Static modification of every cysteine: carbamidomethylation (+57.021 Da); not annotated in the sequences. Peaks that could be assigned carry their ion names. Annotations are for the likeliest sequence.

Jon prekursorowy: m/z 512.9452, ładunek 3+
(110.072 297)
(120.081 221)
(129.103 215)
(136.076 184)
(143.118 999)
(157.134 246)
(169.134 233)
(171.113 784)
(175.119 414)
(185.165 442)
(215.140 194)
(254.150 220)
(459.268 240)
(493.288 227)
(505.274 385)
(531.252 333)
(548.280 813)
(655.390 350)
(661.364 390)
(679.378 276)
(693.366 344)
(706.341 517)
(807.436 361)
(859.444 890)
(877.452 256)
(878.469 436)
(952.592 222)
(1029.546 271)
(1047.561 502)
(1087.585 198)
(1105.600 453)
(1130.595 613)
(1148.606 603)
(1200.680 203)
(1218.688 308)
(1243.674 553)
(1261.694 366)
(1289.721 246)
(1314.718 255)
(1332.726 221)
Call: unidentified
Precursor neutral mass: 1535.814 Da

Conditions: Sample from Enterobacter cloacae. Digestion protease: trypsin. Note that the instrument was Q Exactive Plus. The peak lists were processed by MaxQuant, which moves fragments of known charge to their 1+ m/z.